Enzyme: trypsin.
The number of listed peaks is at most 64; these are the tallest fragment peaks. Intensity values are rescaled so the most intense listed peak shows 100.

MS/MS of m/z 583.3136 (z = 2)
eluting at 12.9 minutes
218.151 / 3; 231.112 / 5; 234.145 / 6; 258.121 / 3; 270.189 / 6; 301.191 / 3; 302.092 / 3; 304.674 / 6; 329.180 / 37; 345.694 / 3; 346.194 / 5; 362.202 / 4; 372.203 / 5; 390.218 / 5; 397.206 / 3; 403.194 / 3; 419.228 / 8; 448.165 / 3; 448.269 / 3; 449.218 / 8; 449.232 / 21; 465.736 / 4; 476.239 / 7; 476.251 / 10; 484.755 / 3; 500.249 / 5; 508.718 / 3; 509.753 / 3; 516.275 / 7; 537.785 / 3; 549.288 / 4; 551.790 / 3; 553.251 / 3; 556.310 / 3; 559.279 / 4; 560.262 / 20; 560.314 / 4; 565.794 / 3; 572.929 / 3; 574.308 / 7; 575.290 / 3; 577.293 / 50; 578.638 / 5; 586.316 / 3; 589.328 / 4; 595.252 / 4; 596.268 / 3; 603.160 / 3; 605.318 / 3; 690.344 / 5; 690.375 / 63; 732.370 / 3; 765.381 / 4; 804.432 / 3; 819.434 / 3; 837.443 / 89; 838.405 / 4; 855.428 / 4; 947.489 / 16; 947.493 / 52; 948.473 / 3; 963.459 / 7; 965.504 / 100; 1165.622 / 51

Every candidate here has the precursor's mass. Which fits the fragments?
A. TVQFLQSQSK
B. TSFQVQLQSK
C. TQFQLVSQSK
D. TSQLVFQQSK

Best fit: A
b and y ions matched to peaks: 13 for A, 3 for B, 4 for C and 3 for D.

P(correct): 99%
Marked peaks: 234.145 y2 | 362.202 y3 | 449.232 y4 | 577.293 y5 | 690.375 y6 | 345.694 y6^2+ | 837.443 y7 | 419.228 y7^2+ | 965.504 y8 | 329.180 b3 | 476.251 b4 | 589.328 b5 | 804.432 b7 | 559.279 y5-H2O | 560.262 y5-NH3 | 819.434 y7-H2O | 947.493 y8-H2O | 948.473 y8-NH3 | 301.191 a3 | 574.308 p-H2O^2+ | 1165.622 p